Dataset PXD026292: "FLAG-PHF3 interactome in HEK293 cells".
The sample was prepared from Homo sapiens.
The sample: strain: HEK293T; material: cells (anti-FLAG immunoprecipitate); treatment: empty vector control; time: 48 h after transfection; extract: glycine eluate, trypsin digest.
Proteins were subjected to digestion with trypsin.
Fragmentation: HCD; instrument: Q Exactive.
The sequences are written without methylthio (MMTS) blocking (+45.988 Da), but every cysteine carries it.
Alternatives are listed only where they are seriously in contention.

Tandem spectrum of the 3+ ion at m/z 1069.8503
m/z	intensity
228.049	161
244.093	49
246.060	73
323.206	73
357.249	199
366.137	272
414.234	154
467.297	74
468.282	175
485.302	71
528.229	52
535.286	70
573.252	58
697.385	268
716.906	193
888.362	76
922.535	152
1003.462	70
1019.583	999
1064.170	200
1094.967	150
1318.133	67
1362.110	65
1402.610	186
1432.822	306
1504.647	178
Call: SLENETLNKEEDCHSPTSKPPKPDQPLK
Confidence: strong, 90%
PTMs: only the fixed ones
Error: +2.1 ppm
Bond coverage: 8 of 27
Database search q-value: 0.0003
Precursor neutral mass: 3206.529 Da
Order not shown by the fragments: S1-E5, T6-D12, C13-S15, P16-K19, P21-K22, P23-D24, P26-K28
Explained peaks:
228.049	161	?
244.093	49	int EN
246.060	73	?
323.206	73	int KPP
357.249	199	y3
366.137	272	?
414.234	154	int PTSK
467.297	74	y4-H2O
468.282	175	y4-NH3
485.302	71	y4
528.229	52	?
535.286	70	int PPKPD
573.252	58	b5
697.385	268	y6
716.906	193	y13++
888.362	76	b15++
922.535	152	y8
1003.462	70	?
1019.583	999	y9
1064.170	200	precursor-NH3+++
1094.967	150	b19++
1318.133	67	y23++
1362.110	65	b24++
1402.610	186	b12
1432.822	306	y13
1504.647	178	?